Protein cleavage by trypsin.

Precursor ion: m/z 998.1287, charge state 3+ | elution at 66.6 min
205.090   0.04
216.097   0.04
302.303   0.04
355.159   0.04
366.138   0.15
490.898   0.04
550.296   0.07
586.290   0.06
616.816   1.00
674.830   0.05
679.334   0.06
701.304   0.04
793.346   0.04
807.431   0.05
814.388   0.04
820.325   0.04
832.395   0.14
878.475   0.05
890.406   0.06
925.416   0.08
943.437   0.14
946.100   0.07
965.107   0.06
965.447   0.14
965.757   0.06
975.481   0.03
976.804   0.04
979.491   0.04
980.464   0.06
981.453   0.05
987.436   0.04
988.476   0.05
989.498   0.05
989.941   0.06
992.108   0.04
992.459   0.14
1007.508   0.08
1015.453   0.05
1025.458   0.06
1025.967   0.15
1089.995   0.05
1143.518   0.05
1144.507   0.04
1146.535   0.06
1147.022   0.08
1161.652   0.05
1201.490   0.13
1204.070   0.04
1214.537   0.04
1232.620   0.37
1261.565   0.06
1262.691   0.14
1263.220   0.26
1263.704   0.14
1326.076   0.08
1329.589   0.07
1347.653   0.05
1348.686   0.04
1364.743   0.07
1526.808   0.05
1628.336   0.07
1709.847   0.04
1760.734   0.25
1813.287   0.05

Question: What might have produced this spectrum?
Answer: VGGKEDDLEAEADTNTDPQEAKEFVER
Probability correct: 0.99

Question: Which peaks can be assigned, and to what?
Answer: 216.097 = internal TN; 355.159 = internal PQE; 550.296 = y4; 586.290 = b6; 616.816 = y10^2+; 679.334 = y5; 701.304 = b7; 807.431 = y6; 814.388 = b8; 832.395 = y14^2+; 878.475 = y7; 925.416 = y16^2+; 943.437 = b9; 981.453 = y17-NH3^2+; 989.498 = y8-H2O; 989.941 = y17^2+; 992.108 = precursor-H2O^3+; 992.459 = precursor-NH3^3+; 1007.508 = y8; 1025.458 = y18^2+; 1089.995 = y19^2+; 1143.518 = b11; 1146.535 = y20^2+; 1204.070 = y21^2+; 1214.537 = b12; 1232.620 = y10; 1261.565 = y22^2+; 1326.076 = y23^2+; 1329.589 = b13; 1347.653 = y11; 1760.734 = b17